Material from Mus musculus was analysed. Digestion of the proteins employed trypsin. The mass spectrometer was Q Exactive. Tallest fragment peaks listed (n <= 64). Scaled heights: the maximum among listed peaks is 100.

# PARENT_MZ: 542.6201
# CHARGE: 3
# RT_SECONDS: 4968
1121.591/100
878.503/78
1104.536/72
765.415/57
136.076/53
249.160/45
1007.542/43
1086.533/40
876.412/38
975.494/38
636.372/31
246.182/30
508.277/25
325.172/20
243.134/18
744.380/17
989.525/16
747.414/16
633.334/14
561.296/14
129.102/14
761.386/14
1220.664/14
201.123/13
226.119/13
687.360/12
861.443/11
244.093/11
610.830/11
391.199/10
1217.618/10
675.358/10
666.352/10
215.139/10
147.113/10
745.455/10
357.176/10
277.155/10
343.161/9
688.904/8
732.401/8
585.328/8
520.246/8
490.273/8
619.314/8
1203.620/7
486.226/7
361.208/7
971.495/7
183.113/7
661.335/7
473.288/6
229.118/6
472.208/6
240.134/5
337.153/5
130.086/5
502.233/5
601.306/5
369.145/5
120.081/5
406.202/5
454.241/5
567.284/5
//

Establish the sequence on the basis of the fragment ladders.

Precursor neutral mass is 1624.838 Da (m/z 542.6201, charge state 3+).

Series: y; read from: C-terminus; start: water plus a proton (19.018):
y1 147.113: +128.095 = K
y2 246.182: +99.069 = V
y3 361.208: +115.026 = D
y4 508.277: +147.069 = F
y5 636.372: +128.095 = K
y6 765.415: +129.043 = E
y7 878.503: +113.088 = L/I
y8 1007.542: +129.039 = E
y9 1121.591: +114.049 = N
y10 1220.664: +99.073 = V
From: last y ion; to: whole peptide (MH+); difference: 405.18 = a stretch of undetermined residues

Stepping through the b ions from the N-terminus, beginning from a proton (1.007):
b2 277.155: +276.148 = a gap (could be L/I + Y, in either order)
b3 406.202: +129.047 = E
b5 619.314: +213.112 = a gap (could be G + R, or N + V, in either order)
b7 861.443: +242.129 = a gap (could be E + L/I, or K + N, in either order)

Reading, N- to C-terminus: <gap 276.148>EVNELEKFDVK (unresolved stretches are given as masses). L is written for L/I.

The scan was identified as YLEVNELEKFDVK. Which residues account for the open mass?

YL weighs 276.147, for the gap of 276.148.
Calculated mass 1624.835 Da; observed 1624.838 Da.

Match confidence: 99%
Ions assigned: 147.113 y1, 246.182 y2, 361.208 y3, 508.277 y4, 636.372 y5, 765.415 y6, 878.503 y7, 1007.542 y8, 1121.591 y9, 561.296 y9++, 1220.664 y10, 610.830 y10++, 675.358 y11++, 277.155 b2, 406.202 b3, 619.314 b5, 861.443 b7, 633.334 b10++, 129.102 y1-H2O, 130.086 y1-NH3, 490.273 y4-H2O, 747.414 y6-H2O, 989.525 y8-H2O, 1203.620 y10-NH3, 666.352 y11-H2O++, 601.306 b5-H2O, 249.160 a2, 201.123 int. EV-CO, 215.139 int. LE-CO, 229.118 int. EV, 243.134 int. LE, 244.093 int. NE, 343.161 int. EVN, 357.176 int. NEL, 391.199 int. KFD, 472.208 int. EVNE, 120.081 immonium F, 136.076 immonium Y